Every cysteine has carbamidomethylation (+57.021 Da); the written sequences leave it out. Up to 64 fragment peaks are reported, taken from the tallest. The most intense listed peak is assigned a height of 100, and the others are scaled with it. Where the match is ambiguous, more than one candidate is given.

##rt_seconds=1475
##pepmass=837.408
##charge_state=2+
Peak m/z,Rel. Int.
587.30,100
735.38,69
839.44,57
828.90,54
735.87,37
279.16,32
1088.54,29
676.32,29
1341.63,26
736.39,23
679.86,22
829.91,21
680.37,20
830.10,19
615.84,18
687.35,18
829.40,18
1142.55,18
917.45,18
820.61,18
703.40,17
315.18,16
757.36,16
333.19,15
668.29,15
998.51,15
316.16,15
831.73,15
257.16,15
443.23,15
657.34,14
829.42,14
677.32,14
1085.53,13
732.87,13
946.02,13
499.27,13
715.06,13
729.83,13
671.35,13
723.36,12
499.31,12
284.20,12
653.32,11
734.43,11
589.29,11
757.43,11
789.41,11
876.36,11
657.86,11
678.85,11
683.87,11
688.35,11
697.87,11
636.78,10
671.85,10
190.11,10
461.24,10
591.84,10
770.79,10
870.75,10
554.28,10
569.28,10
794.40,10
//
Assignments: 333.19 (y2 +QW) | 461.24 (y3 +Q) | 589.29 (y5 +GA) | 676.32 (y6 +S) | 789.41 (y7 +L) | 917.45 (y8 +Q) | 723.36 (y13^2) | 757.36 (b7) | 998.51 (b9 +QL) | 1085.53 (b10 +S) | 1142.55 (b11 +G) | 1341.63 (b13 +AQ) | 735.38 (b14^2 +Q) | 315.18 (y2-H2O) | 499.27 (a5) | 443.23 (y3-H2O or b8^2) | 677.32 (y6+i)
Shortlist:
* VEIKGDDQLSGAQQW, probability 0.99
Molecular formula: C72H112N20O26
Monoisotopic mass: 1672.8057 Da
Bond coverage: 9 of 14
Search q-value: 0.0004
Protein match: Proline-rich protein PRCC (PRCC, Q92733)
Location: 411-425
Protein's organism: Homo sapiens
Order taken from the database: V1-E2, I3-D7

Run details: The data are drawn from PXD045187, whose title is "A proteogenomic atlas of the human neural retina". This one is from Homo sapiens. Experimental condition: material: neural retina; clinical group: healthy (no visual impairment). The proteins had been digested by chymotrypsin. Measurements were performed with timsTOF Pro 2 as the instrument. Fragment m/z values are accurate only to about 0.5.